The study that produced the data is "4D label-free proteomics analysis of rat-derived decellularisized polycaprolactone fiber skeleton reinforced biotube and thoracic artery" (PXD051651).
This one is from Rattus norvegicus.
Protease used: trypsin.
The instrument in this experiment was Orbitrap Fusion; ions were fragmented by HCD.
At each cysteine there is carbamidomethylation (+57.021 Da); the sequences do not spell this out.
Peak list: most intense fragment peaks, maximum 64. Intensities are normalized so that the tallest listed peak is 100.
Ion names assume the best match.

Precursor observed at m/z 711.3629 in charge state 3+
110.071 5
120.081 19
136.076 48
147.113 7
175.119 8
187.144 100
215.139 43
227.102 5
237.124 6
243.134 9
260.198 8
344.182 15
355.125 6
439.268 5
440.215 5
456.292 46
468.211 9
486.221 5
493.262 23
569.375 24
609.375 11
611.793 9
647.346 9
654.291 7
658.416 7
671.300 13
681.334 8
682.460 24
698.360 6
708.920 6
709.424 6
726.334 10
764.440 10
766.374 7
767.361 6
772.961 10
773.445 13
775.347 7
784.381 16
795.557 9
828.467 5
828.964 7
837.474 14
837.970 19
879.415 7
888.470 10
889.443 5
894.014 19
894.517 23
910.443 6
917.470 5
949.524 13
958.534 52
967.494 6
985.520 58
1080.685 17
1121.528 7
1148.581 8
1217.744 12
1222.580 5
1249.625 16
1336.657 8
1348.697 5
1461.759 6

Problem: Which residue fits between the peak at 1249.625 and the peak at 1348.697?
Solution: With a residue mass of 99.068, valine (V) matches the gap of 99.072.

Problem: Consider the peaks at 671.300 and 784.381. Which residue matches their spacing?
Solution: The gap amounts to 113.081; the matching residue is leucine or isoleucine (L/I) at residue mass 113.084.

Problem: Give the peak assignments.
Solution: 985.520: y9+, 136.076: immonium Y, 493.262: y9++, 784.381: b7+, 1249.625: y11+, 773.445: y7+, 671.300: b6+, 888.470: y8+, 468.211: b4-H2O+, 260.198: y2+, 1148.581: y10+, 658.416: y6+, 147.113: y1+, 766.374: b7-H2O+, 355.125: b3-H2O+, 767.361: b7-NH3+, 1461.759: y13+, 967.494: y9-H2O+, 486.221: b4+, 1348.697: y12+

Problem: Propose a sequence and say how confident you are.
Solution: {"EENIANIVTYPDDGLIDLK": "almost certain"}
Probably mixed in: TLELEQAQHGDLLLLPALR/3 at m/z 710.74, with 175.119: y1+, 215.139: b2+, 344.182: b3+, 456.292: y4+, 569.375: y5+, 682.460: y6+, 1080.685: y10+, 1217.744: y11+